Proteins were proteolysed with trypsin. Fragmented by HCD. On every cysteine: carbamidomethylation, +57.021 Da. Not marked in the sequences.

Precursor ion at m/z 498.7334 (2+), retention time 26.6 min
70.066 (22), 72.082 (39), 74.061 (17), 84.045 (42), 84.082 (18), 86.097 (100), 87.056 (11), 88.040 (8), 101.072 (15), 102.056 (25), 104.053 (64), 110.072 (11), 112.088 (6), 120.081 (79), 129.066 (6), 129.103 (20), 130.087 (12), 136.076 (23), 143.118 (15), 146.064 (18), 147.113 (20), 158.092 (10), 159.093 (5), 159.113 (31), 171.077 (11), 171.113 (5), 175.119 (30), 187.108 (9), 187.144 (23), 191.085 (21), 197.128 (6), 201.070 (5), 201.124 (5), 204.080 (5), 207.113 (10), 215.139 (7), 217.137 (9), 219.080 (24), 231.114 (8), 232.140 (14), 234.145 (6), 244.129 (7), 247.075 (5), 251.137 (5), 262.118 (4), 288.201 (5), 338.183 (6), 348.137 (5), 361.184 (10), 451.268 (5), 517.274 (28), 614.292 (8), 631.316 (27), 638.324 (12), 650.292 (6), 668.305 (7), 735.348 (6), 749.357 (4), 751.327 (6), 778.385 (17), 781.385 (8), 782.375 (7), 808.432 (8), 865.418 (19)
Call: MSFNGVEGR
P(correct): 0.99
Competing matches: none in contention
Mods: none
Calculated mass: 995.4495 Da
Precursor mass error: +2.8 ppm
Matched intensity: 47%
Cleavages seen: 7 of 8
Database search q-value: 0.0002
Observed mass: 995.452 Da
Order not shown by the fragments: G5-V6
Assignments: imm. V (72.082) | imm. E-H2O (84.045) | imm. N (87.056) | imm. E (102.056) | imm. M (104.053) | imm. R-NH3 (112.088) | imm. F (120.081) | y(1)-NH3+ (158.092) | y(1)+ (175.119) | a(2)+ (191.085) | b(2)-H2O+ (201.070) | b(2)+ (219.080) | y(2)+ (232.140) | b(3)-H2O+ (348.137) | y(3)+ (361.184) | y(5)+ (517.274) | y(6)-NH3+ (614.292) | y(6)+ (631.316) | y(7)+ (778.385) | y(8)+ (865.418)